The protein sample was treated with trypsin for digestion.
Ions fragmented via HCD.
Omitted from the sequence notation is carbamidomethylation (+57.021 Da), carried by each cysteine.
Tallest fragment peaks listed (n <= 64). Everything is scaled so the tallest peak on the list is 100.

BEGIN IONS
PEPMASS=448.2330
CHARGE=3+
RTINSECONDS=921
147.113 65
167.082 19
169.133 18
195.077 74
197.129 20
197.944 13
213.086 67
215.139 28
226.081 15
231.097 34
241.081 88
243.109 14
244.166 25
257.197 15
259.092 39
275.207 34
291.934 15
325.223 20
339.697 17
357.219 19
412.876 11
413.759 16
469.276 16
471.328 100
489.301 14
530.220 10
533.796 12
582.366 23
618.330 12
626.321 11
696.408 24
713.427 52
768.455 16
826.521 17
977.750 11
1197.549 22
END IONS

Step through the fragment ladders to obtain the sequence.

Precursor (3+) at m/z 448.2330: neutral mass 1341.677 Da.

y series from the C-terminal end, starting value H2O + H+ (19.018):
y1 147.113: +128.095 = K
y2 275.207: +128.094 = K
y4 471.328: +196.121 = a mass that would fit P + V
y6 713.427: +242.099 = a mass that would fit N + Q
y7 826.521: +113.094 = L/I
MH+ - last y ion: 516.16 = unidentified residues

So far the sequence reads [516.16]L[242.099][196.121]KK, with masses in place of the unread parts. Leu and Ile weigh the same, so both are written L.

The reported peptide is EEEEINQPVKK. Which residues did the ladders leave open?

EEEE weighs 516.170, for the gap of 516.16.
NQ weighs 242.102, for the gap of 242.099.
PV weighs 196.121, for the gap of 196.121.
Whole peptide: calculated 1341.678 Da, measured 1341.677.

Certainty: firm
Fragment ions: y4 (471.328); b2-H2O (241.081); y1 (147.113); y6 (713.427); b2 (259.092); a2 (231.097); y2 (275.207); y6-NH3 (696.408); y5-NH3 (582.366); internal PVK (325.223); internal PV (197.129); y6(2+) (357.219); internal PV-CO (169.133); y7 (826.521); y8-H2O(2+) (469.276); y7(2+) (413.759); y2-H2O (257.197); internal NQ (243.109); y9-H2O(2+) (533.796)